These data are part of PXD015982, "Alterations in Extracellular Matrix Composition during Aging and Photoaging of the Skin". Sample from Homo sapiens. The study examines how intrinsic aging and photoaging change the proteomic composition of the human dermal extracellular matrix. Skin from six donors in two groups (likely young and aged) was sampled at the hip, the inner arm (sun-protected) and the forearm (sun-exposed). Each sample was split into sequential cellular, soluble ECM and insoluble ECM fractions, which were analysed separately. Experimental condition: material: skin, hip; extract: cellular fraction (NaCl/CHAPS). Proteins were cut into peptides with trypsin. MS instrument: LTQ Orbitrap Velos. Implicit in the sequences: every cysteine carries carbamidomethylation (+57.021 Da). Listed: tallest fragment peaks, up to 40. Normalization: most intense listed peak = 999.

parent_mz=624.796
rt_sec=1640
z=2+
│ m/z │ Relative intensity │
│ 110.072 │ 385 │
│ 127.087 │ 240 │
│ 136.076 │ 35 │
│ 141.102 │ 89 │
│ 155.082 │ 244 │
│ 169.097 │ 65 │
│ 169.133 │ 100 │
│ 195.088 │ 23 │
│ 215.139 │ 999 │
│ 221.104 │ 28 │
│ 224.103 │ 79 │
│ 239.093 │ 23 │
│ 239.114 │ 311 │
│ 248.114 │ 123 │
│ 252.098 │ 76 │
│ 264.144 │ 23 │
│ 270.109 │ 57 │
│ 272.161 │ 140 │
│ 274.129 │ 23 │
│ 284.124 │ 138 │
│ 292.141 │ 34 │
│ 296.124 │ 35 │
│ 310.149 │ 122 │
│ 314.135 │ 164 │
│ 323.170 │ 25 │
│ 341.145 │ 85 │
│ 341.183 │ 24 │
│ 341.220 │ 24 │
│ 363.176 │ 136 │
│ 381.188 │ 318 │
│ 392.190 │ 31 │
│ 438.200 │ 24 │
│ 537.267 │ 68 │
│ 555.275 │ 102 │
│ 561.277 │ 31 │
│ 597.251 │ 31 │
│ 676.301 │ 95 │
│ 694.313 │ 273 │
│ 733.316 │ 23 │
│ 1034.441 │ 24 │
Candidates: {"HTAAPTDPADGPV": 0.99}
Calculated mass: 1247.5782 Da
Bond coverage: 6 of 12
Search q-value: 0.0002
Taxon: Homo sapiens
Observed mass: 1247.577 Da
Annotation: {"110.072": "H immonium", "127.087": "GP-CO internal", "141.102": "AP-CO internal", "155.082": "GP internal", "169.097": "AP internal", "215.139": "y2", "221.104": "b2-H2O", "239.114": "b2", "270.109": "DGP internal", "272.161": "y3", "284.124": "DPA internal", "292.141": "b3-H2O", "296.124": "PTD-H2O internal", "310.149": "b3", "314.135": "PTD internal", "341.145": "PADG internal", "341.183": "TAAP internal", "363.176": "b4-H2O", "381.188": "b4", "438.200": "PADGP internal", "537.267": "y6-H2O", "555.275": "y6", "561.277": "b6-H2O", "597.251": "PTDPAD internal", "676.301": "b7-H2O", "694.313": "b7", "1034.441": "b11"}